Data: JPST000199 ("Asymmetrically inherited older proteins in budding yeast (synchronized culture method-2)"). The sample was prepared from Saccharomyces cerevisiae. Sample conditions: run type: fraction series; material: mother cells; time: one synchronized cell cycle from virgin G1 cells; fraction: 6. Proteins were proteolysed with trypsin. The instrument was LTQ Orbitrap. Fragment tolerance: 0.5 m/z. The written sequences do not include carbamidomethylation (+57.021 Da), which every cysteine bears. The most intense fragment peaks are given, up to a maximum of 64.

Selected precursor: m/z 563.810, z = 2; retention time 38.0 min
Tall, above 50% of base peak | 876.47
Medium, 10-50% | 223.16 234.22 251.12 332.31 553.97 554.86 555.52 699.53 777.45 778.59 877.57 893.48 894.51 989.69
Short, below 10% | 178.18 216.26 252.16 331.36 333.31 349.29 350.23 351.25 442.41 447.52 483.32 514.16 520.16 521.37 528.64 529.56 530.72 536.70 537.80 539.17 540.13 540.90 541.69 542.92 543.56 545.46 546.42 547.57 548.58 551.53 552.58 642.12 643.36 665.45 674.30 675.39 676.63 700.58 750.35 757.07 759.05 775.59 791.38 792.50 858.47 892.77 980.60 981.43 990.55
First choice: HLVSEVLDSK, probability 99%
Molecular formula: C49H83N13O17
Backbone bonds with an ion: 7 of 9
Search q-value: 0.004
Source protein: Altered inheritance of mitochondria protein 46, mitochondrial (AIM46, P38885)
Organism: Saccharomyces cerevisiae
Order not fixed by the main ion series: S4-V6
Fragment assignments:
y2-H2O+ 216.26
a2+ 223.16
y2+ 234.22
b2+ 251.12
b3-H2O+ 332.31
y3+ 349.29
b3+ 350.23
b3+ isotope 351.25
prec-H2O++ 554.86
b6+ 665.45
y7+ 777.45
y7+ isotope 778.59
y8-H2O+ 858.47
y8+ 876.47
y8+ isotope 877.57
b8+ 893.48
b8+ isotope 894.51
b9+ 980.60
b9+ isotope 981.43
y9+ 989.69
y9+ isotope 990.55